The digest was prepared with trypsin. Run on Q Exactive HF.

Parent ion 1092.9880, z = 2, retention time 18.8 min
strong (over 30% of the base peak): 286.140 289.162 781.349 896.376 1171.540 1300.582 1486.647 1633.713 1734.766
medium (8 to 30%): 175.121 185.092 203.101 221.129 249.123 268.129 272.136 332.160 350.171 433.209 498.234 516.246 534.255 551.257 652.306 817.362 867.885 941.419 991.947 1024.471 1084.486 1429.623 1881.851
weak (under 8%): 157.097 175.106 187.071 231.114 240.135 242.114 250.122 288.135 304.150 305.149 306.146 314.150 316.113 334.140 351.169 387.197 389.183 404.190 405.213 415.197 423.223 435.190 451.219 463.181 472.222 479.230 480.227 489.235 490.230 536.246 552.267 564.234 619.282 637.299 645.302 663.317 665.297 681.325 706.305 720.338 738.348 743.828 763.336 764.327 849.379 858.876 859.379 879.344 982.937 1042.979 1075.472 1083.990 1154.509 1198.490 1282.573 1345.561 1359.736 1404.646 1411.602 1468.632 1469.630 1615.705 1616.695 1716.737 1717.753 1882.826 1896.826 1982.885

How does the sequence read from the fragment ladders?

From precursor m/z 1092.9880 and charge 2+, the neutral mass comes to 2183.961 Da.

y-ion ladder, read starting at the C-terminus, from H2O plus a proton (19.018):
y1 175.121: +156.103 = R
y2 289.162: +114.041 = N
y3 404.190: +115.028 = D
y4 551.257: +147.067 = F
y5 652.306: +101.049 = T
y6 781.349: +129.043 = E
y7 896.376: +115.027 = D
y8 1024.471: +128.095 = K
y9 1171.540: +147.069 = F
y10 1300.582: +129.042 = E
y11 1429.623: +129.041 = E
y12 1486.647: +57.024 = G
y13 1633.713: +147.066 = F
y14 1734.766: +101.053 = T
y16 1982.885: +248.119 = a gap that could be F + T
What is left from the last y ion to MH+: 202.08 = a gap that could be A + M, or C + V, or T + T

Reading the b ions from the N-terminus, with a proton (1.007) as the start:
b2 203.101: +202.094 = a gap that could be A + M, or C + V, or T + T
b3 304.150: +101.049 = T
b4 451.219: +147.069 = F
b5 552.267: +101.048 = T
b? 1404.646: +852.379 = a stretch of undetermined residues
b? 1896.826: +492.180 = a stretch of undetermined residues
Whole peptide (MH+, less water) minus the last b ion: 270.13 = a gap that could be N + R

So far the sequence reads {202.094}TFTFGEEFKDETFDNR, with masses in place of the unread parts.

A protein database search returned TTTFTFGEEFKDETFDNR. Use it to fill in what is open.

202.094 = TT (calculated 202.095)
Total: 2183.965 Da calculated, 2183.961 Da from the precursor.

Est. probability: 0.99
Explained peaks:
175.11	a2
175.12	y1
185.09	b2-H2O
187.07	int GE
203.10	b2
221.13	int TF-CO
231.11	int TF-H2O
249.12	int TF
272.14	y2-NH3
286.14	b3-H2O
288.14	int TFG-H2O
289.16	y2
304.15	b3
306.15	int TFG
316.11	int GEE
332.16	int TTF-H2O
334.14	int FGE
350.17	int TTF
404.19	y3
405.21	int EFK
423.22	a4
433.21	b4-H2O
435.19	int TFGE
451.22	b4
463.18	int FGEE
534.26	b5-H2O
551.26	y4
552.27	b5
645.30	b11(2+)
652.31	y5
681.33	b6-H2O
706.31	y11-H2O(2+)
738.35	b7-H2O
743.83	y12(2+)
763.34	y6-H2O
764.33	y6-NH3
781.35	y6
817.36	y13(2+)
858.88	y14-H2O(2+)
859.38	y14-NH3(2+)
867.89	y14(2+)
879.34	y7-NH3
896.38	y7
941.42	y15(2+)
982.94	y16-H2O(2+)
991.95	y16(2+)
1024.47	y8
1083.99	precursor-H2O(2+)
1084.49	precursor-NH3(2+)
1154.51	y9-NH3
1171.54	y9
1282.57	y10-H2O
1300.58	y10
1404.65	b12
1411.60	y11-H2O
1429.62	y11
1468.63	y12-H2O
1469.63	y12-NH3
1486.65	y12
1615.71	y13-H2O
1633.71	y13
1734.77	y14
1896.83	b16
1982.89	y16